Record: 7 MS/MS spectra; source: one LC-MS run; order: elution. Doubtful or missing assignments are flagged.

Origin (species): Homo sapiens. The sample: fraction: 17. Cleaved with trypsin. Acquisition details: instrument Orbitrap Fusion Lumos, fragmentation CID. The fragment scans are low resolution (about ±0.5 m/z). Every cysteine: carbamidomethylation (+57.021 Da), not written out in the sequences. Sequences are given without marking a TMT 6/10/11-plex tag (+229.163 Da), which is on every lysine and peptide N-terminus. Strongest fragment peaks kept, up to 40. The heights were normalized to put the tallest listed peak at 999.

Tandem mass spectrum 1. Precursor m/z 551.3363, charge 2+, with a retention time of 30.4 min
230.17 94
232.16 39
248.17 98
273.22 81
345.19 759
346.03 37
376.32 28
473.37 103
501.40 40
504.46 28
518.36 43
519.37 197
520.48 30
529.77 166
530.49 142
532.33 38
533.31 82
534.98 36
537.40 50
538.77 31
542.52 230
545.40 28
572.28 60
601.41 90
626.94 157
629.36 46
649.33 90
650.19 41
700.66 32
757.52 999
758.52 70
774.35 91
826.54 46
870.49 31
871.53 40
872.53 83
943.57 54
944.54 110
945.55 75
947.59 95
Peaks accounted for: no assignments
ID: not identified
Observed mass: 1100.658 Da

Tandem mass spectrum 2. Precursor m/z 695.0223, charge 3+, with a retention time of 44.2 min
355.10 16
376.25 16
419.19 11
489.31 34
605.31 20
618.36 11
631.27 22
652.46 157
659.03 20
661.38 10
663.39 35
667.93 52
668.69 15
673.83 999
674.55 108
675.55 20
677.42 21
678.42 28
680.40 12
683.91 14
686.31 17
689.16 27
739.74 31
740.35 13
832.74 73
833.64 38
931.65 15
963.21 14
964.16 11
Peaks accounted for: no assignments
ID: not identified
Observed mass: 2082.045 Da

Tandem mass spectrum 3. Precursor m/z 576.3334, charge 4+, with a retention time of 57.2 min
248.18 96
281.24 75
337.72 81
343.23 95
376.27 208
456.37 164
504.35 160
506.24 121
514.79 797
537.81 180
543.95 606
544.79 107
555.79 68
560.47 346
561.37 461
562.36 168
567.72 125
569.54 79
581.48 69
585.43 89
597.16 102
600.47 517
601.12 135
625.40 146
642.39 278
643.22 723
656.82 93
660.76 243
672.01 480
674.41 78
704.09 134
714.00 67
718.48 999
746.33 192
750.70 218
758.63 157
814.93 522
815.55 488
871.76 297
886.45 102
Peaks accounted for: no assignments
ID: unidentified
Observed mass: 2301.304 Da

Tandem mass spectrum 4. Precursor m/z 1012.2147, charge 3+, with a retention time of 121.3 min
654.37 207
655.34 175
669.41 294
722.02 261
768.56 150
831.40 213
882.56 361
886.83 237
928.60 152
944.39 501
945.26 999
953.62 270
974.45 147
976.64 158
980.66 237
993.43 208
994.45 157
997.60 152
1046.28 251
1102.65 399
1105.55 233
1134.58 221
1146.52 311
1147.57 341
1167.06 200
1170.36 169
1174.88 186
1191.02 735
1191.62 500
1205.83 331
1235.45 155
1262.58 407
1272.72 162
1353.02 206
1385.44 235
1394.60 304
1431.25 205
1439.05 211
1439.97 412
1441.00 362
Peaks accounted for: no assignments
ID: no confident match
Observed mass: 3033.622 Da

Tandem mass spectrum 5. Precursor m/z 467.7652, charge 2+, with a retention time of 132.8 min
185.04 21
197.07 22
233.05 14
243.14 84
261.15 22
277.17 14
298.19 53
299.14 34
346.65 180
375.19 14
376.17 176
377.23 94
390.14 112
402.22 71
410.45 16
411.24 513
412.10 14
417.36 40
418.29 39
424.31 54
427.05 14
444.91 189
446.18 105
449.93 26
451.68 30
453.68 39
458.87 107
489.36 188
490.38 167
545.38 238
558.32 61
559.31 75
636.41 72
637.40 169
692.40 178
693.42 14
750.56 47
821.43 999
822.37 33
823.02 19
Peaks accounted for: no assignments
ID: unassigned
Observed mass: 933.516 Da

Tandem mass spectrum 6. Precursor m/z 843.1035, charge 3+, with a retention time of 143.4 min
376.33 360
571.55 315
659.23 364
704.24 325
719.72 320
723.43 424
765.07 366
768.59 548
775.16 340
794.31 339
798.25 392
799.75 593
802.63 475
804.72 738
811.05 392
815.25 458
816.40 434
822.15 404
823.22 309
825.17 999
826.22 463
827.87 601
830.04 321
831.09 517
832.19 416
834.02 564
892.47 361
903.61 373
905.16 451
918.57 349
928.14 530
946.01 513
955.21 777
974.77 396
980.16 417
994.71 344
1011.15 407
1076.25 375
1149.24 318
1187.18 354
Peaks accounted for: no assignments
ID: no confident match
Observed mass: 2526.289 Da

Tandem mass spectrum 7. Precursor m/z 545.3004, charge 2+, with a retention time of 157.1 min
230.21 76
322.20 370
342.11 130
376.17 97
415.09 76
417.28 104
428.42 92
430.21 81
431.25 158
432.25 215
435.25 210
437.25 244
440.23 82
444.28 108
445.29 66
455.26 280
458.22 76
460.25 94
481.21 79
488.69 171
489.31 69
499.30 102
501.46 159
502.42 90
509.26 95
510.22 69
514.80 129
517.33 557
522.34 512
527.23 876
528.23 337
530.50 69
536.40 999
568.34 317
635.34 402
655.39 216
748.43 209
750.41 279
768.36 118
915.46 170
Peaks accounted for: no assignments
ID: no reliable match
Observed mass: 1088.586 Da